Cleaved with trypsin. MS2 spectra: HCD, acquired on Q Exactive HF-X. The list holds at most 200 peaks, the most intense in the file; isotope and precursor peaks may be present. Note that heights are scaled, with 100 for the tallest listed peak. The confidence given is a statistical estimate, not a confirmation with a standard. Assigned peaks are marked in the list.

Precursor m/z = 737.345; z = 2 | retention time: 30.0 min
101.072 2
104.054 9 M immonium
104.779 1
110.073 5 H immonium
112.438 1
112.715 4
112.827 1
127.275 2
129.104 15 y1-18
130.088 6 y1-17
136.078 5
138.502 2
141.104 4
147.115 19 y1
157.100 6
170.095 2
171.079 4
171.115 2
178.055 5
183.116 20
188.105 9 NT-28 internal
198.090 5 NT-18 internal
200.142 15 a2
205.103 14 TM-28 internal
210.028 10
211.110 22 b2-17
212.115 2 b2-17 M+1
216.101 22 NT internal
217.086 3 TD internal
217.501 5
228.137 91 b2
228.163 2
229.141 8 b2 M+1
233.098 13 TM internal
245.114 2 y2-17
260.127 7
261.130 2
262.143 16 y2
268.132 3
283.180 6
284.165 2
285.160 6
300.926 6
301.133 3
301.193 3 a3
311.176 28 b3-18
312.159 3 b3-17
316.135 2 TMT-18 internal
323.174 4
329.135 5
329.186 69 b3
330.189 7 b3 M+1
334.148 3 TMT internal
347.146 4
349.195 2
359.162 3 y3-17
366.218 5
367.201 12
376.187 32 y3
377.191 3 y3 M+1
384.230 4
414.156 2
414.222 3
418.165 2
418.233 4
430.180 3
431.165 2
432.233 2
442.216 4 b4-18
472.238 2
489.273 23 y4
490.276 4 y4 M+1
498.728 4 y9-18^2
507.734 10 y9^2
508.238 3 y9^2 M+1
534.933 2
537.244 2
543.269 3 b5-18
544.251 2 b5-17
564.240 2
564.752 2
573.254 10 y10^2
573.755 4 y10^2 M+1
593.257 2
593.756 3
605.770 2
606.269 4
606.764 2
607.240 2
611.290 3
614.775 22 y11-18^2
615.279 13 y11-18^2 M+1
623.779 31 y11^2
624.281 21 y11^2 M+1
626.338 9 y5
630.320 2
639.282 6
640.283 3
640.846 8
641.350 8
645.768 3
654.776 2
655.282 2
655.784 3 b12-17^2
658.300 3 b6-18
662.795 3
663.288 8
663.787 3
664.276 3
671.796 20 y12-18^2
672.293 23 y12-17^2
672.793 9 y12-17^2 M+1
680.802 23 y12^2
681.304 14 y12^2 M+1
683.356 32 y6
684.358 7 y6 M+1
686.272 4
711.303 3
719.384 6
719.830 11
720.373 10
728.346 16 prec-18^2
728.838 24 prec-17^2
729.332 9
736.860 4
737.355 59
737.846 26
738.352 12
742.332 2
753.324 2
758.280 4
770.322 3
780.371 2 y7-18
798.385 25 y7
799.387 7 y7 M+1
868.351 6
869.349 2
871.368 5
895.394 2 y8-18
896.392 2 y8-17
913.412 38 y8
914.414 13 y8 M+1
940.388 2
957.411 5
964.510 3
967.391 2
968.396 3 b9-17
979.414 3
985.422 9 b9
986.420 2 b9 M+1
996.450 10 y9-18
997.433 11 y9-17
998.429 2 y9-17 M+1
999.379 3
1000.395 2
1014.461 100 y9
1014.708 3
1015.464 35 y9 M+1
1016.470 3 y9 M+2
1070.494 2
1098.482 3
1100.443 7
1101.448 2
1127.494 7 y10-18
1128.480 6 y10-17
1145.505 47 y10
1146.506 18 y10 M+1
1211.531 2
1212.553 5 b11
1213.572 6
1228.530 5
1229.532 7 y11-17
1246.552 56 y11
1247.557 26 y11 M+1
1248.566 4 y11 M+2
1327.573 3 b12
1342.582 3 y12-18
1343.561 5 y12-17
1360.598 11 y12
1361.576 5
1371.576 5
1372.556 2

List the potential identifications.
INTMTDDGHLNDK, near certain